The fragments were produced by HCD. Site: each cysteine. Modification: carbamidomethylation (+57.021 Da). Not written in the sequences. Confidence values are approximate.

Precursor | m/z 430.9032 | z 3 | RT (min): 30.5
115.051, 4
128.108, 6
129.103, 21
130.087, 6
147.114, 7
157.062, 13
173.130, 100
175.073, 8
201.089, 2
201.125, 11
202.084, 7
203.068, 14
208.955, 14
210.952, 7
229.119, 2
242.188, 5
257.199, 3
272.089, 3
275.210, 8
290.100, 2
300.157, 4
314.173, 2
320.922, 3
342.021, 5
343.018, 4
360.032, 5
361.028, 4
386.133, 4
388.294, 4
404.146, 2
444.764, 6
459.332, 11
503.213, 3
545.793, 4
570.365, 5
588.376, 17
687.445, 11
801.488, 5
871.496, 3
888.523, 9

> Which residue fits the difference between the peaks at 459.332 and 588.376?
Gap 129.044: glutamate (E), residue mass 129.043.

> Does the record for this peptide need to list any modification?
Negative.

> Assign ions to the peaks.
- a2, 173.130
- y1-H2O, 129.103
- y5, 588.376
- internal SD, 203.068
- y4, 459.332
- b2, 201.125
- y6, 687.445
- y8, 888.523
- internal SD-CO, 175.073
- y2, 275.210
- y1, 147.114
- internal SN, 202.084
- y1-NH3, 130.087
- y8 2+, 444.764
- internal LK, 242.188
- y5-H2O, 570.365
- y7, 801.488
- y3, 388.294
- y10 2+, 545.793
- internal VEA, 300.157
- y2-H2O, 257.199
- y8-NH3, 871.496
- internal SDS-H2O, 272.089
- internal SDSN, 404.146
- internal SDS, 290.100
- internal EAL, 314.173
- internal VE, 229.119
- internal EA, 201.089

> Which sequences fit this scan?
* SLSDSNVEALKK 99%

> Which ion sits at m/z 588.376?
Identity of m/z 588.376: y5 - the last 5 residues (EALKK), charge 1+.

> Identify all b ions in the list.
b2.

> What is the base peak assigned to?
m/z 173.130: a2, the first 2 residues (SL), charge 1+, minus CO.